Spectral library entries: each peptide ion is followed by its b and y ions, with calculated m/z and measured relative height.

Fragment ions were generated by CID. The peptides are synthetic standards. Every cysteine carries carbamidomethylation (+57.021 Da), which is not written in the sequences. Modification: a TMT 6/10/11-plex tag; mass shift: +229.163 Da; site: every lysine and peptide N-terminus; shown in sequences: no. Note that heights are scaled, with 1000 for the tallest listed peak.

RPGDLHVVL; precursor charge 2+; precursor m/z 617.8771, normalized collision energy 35
m=1004.584 h=20 [b7]
m=905.515 h=40 [b6]
m=849.483 h=30 [y8]
m=768.457 h=40 [b5]
m=655.372 h=240 [b4]
m=580.382 h=60 [y5]
m=552.330 h=490 [b8^2+]
m=502.796 h=1000 [b7^2+]
m=467.298 h=20 [y4]
m=453.261 h=650 [b6^2+]
m=386.271 h=50 [b1]
m=384.732 h=10 [b5^2+]
m=328.190 h=60 [b4^2+]

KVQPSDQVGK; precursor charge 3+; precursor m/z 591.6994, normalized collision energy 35
m=1113.667 h=10 [b6]
m=998.640 h=10 [b5]
m=959.536 h=180 [y7]
m=862.483 h=30 [y6]
m=814.555 h=120 [b3]
m=775.451 h=50 [y5]
m=699.411 h=40 [b9^2+]
m=686.497 h=50 [b2]
m=670.901 h=230 [b8^2+]
m=660.424 h=260 [y4]
m=621.366 h=360 [b7^2+]
m=557.337 h=1000 [b6^2+]
m=544.301 h=110 [y8^2+]
m=532.366 h=210 [y3]
m=499.824 h=140 [b5^2+]
m=480.272 h=80 [y7^2+]
m=456.308 h=60 [b4^2+]
m=433.297 h=360 [y2]
m=431.745 h=30 [y6^2+]
m=407.781 h=490 [b3^2+]
m=388.229 h=20 [y5^2+]
m=376.276 h=160 [y1]
m=343.752 h=120 [b2^2+]
m=330.716 h=20 [y4^2+]
m=294.218 h=50 [b1^2+]

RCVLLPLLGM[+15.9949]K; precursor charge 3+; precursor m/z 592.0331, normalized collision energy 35
m=1194.759 h=20 [b8]
m=1081.675 h=80 [b7]
m=1016.638 h=10 [y7]
m=903.553 h=120 [y6]
m=871.539 h=320 [b5]
m=806.501 h=40 [y5]
m=758.454 h=70 [b4]
m=699.912 h=60 [b10^2+]
m=694.914 h=60 [y10^2+]
m=693.417 h=180 [y4]
m=645.370 h=10 [b3]
m=626.394 h=280 [b9^2+]
m=597.883 h=310 [b8^2+]
m=580.333 h=480 [y3]
m=565.364 h=20 [y8^2+]
m=546.302 h=20 [b2]
m=541.341 h=1000 [b7^2+]
m=523.311 h=90 [y2]
m=508.822 h=30 [y7^2+]
m=484.799 h=420 [b6^2+]
m=452.280 h=290 [y6^2+]
m=436.273 h=420 [b5^2+]
m=386.271 h=10 [b1]
m=379.731 h=150 [b4^2+]
m=376.276 h=140 [y1]
m=347.212 h=50 [y4^2+]
m=323.189 h=30 [b3^2+]
m=290.670 h=10 [y3^2+]
m=273.655 h=20 [b2^2+]
m=262.159 h=10 [y2^2+]